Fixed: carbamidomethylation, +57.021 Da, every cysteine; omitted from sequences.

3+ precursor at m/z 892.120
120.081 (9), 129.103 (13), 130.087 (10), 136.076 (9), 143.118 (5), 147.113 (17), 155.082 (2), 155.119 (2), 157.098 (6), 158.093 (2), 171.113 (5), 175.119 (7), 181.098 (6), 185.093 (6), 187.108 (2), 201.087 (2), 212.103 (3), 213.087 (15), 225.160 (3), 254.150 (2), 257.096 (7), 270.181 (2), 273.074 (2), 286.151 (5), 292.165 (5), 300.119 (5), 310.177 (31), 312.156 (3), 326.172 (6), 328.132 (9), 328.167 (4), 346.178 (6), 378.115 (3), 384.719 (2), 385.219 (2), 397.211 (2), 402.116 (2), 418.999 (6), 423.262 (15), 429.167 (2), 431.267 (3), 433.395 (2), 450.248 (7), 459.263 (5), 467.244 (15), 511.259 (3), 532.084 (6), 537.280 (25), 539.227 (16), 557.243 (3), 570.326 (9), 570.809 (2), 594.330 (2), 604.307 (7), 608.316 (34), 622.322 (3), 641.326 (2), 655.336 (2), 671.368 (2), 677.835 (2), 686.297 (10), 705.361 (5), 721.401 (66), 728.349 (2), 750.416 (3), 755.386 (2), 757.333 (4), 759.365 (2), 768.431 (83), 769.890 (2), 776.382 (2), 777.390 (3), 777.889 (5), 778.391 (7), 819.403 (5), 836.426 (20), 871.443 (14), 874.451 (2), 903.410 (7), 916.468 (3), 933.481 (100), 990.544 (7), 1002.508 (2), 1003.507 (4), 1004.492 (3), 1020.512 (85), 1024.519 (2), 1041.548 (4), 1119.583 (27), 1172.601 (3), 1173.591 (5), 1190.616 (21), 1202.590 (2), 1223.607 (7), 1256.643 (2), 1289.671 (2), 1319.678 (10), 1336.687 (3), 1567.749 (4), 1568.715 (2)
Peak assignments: y1 = 175.119, y3 = 450.248, y4 = 537.280, y5 = 608.316, y6 = 721.401, y7 = 836.426, y8 = 933.481, y8 2+ = 467.244, y9 = 1020.512, y10 = 1119.583, y11 = 1190.616, y1-NH3 = 158.093, y2-NH3 = 286.151, y7-NH3 = 819.403, y9-H2O = 1002.508, y11-H2O = 1172.601, y11-NH3 = 1173.591, y23-H2O 2+ = 1223.607, int(AV-CO) = 143.118, int(SP-CO) = 157.098, int(AV) = 171.113, int(SP) = 185.093, int(VS) = 187.108, int(EA) = 201.087, int(PD) = 213.087, int(SPD) = 300.119, int(PDL) = 326.172, int(LPAD) = 397.211, F immonium = 120.081
Sequence: PLPADALVSAFCLEAVSPDLASFQR
Reliability: good, 90%
Mods: only the fixed ones; Molecular formula: C120H188N30O37S; Monoisotopic mass: 2673.3472 Da; Source protein: Phenylethanolamine N-methyltransferase (PNMT, P11086); Precursor neutral mass: 2673.338 Da

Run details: In terms of species, the sample is from Homo sapiens. Note that fragmentation was by HCD.